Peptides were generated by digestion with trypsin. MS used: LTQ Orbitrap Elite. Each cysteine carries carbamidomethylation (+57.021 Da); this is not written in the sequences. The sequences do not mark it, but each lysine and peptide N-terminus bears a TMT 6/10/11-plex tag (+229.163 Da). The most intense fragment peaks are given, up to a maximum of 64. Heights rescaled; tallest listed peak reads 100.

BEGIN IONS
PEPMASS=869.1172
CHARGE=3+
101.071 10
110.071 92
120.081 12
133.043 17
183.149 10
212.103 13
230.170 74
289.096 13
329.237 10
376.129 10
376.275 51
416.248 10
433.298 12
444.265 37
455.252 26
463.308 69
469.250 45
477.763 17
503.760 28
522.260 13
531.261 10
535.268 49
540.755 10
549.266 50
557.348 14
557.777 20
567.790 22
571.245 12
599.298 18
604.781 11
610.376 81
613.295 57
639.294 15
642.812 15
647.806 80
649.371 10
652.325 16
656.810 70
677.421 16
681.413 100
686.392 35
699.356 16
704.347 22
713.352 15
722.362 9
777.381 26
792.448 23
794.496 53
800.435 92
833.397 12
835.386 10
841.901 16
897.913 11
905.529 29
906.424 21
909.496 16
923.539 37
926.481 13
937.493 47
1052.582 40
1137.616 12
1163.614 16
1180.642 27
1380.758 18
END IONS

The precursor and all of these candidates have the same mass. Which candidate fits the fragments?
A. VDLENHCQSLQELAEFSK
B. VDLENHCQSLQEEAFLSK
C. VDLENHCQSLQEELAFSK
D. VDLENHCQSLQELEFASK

Choice C (VDLENHCQSLQEELAFSK).

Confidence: very strong
Ions assigned: y1 +K 376.275 | y2 +S 463.308 | y3 +F 610.376 | y4 +A 681.413 | y5 +L 794.496 | y6 +E 923.539 | y7 +E 1052.582 | y8 +Q 1180.642 | y10 +SL 1380.758 | b1 +V 329.237 | b2 +D 444.265 | b3 +L 557.348 | b4 +E 686.392 | b5 +N 800.435 | b6 +H 937.493 | b6++ 469.250 | b7++ +C 549.266 | b8++ +Q 613.295 | b9++ +S 656.810 | b10++ +L 713.352 | b11++ +Q 777.381 | b12++ +E 841.901 | b13++ +E 906.424 | y6-H2O 905.529 | y8-NH3 1163.614 | b7-NH3++ 540.755 | b8-NH3++ 604.781 | b9-H2O++ 647.806 | b10-H2O++ 704.347 | b12-NH3++ 833.397 | b13-NH3++ 897.913 | a6 909.496 | CQ internal 289.096 | CQS internal 376.129 | imm Q 101.071 | imm H 110.071 | imm F 120.081 | imm C(cam) 133.043 | cleaved tag 230.170